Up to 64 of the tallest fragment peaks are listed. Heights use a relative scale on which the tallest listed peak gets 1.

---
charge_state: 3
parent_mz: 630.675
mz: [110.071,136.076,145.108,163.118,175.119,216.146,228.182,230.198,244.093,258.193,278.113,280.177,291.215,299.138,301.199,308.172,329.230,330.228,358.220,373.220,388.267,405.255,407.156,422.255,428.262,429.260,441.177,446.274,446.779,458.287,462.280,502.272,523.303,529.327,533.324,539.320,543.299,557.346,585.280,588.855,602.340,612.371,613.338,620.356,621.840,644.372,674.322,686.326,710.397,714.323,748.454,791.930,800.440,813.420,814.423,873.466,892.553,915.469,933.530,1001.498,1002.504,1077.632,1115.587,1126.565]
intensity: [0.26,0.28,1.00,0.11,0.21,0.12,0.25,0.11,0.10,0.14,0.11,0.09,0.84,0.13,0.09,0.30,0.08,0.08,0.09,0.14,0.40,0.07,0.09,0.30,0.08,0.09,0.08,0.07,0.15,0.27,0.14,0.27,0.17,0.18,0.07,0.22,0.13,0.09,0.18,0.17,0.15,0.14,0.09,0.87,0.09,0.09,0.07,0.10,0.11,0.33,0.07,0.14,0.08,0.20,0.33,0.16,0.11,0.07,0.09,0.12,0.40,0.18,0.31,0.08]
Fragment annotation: y(1) 291.215, y(2) 422.255, y(3) 523.303, y(4) 620.356, y(5) 892.553, y(5)(2+) 446.779, y(7) 1077.632, y(7)(2+) 539.320, y(8)(2+) 588.855, y(10)(2+) 710.397, y(11)(2+) 791.930, b(1) 308.172, b(3) 585.280, b(4) 714.323, y(4)-H2O 602.340, y(9)-H2O(2+) 644.372, a(1) 280.177, a(4) 686.326, int YNE 407.156, int GQK[+144.1021] 458.287, imm(Y) 136.076, tag ion 145.108
First choice: [+144.1021]-YYNEVGQK[+144.1021]PTMK[+144.1021] (99%)
Mods: an iTRAQ 4-plex tag on the N-terminus, an iTRAQ 4-plex tag on K8 and an iTRAQ 4-plex tag on K12
Elemental formula: C77[13C]9H136N19[15N]3O23S
Theoretical neutral mass: 1889.0082 Da
Explained intensity: 50%
Bonds covered: 10 of 11
Source protein: Ferrochelatase, mitochondrial (Fech, P22315)
Protein positions: 208-219
Species: Mus musculus
Order not shown by the fragments: G6-Q7

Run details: The biological material was derived from Mus musculus. Sample details: material: sperm; itraq mix: Cmtm4 knockout and wild type. The digesting enzyme was trypsin. Mass spectrometer used: Q Exactive.